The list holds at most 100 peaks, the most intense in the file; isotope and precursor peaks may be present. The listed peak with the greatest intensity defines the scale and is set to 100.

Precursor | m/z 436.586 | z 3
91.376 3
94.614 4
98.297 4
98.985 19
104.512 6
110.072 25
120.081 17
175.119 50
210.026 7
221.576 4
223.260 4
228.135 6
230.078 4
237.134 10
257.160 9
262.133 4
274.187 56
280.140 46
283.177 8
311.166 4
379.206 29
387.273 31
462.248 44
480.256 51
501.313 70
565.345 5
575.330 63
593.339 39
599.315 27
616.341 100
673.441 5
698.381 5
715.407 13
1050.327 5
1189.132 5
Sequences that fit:
1. AAHVTIVDNLVR [secure]
Formula: C57H98N18O17 | Source protein: 4-phosphopantoate--beta-alanine ligase (NVIE_011900, A0A060HPG3) | Neutral mass: 1306.736 Da | Order not fixed by the main ion series: A1-H3
Assignments:
| m/z | ion |
|---|---|
| 110.072 | imm. H |
| 175.119 | y1 |
| 228.135 | internal-NL |
| 230.078 | internal-DN |
| 237.134 | internal-HV |
| 257.160 | y2-NH3 |
| 262.133 | b3-H2O |
| 274.187 | y2 |
| 280.140 | b3 |
| 379.206 | b4 |
| 387.273 | y3 |
| 462.248 | b5-H2O |
| 480.256 | b5 |
| 501.313 | y4 |
| 565.345 | a6 |
| 575.330 | b6-H2O |
| 593.339 | b6 |
| 599.315 | y5-NH3 |
| 616.341 | y5 |
| 698.381 | y6-NH3 |
| 715.407 | y6 |

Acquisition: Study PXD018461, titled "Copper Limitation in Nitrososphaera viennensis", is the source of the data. The sample was taken from Nitrososphaera viennensis EN76. Protein digestion was performed with trypsin. Tandem mass spectra were obtained on Q Exactive Plus. Fragments with a clear isotope pattern were recalculated as singly charged ions.